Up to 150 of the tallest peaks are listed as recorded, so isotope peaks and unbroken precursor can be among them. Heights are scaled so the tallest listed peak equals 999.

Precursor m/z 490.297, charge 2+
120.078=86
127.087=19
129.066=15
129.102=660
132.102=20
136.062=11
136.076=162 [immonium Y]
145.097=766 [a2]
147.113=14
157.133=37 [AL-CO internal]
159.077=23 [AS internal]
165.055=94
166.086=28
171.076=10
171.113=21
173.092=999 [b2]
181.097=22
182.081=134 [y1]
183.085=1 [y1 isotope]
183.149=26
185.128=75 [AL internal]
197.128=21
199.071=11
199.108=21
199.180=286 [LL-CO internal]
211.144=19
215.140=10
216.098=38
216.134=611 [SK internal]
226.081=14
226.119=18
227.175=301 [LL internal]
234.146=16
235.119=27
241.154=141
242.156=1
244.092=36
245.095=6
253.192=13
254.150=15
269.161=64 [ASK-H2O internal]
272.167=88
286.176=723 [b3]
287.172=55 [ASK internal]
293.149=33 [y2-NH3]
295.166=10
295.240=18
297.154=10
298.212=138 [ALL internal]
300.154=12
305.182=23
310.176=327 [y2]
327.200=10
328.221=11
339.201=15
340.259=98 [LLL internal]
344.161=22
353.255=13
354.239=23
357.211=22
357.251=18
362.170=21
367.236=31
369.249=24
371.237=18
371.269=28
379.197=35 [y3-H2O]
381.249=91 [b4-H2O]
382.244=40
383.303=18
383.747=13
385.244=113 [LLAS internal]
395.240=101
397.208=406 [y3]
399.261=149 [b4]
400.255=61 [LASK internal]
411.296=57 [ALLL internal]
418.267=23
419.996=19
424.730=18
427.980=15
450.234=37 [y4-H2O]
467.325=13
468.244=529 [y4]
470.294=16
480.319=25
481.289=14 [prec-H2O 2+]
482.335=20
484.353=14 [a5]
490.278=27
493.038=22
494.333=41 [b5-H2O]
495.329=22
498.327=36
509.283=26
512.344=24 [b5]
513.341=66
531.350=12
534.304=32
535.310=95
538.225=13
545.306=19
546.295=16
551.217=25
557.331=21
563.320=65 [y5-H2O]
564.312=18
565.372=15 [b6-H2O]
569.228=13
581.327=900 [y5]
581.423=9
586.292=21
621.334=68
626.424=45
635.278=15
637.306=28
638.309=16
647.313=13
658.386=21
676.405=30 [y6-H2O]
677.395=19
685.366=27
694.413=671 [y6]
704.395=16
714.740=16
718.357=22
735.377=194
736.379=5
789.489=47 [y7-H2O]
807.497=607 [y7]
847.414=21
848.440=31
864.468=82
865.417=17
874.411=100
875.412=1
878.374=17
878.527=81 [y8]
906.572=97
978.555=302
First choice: TALLLASKY
Confidence: confident, 99%
Mods: none; Monoisotopic mass: 978.5750 Da; Species: Homo sapiens

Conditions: In terms of species, the sample is from Homo sapiens. Conditions of this sample: strain: C1R.B*35:01; material: B-lymphoblastoid cells; genotype: transfected with HLA-B*35:01; treatment: uninfected; extract: HLA class I peptides immunopurified with W6/32 antibody; fraction: pool 1. A protease was not used on the sample before the peptides were measured. Measurements were performed with Q Exactive as the instrument.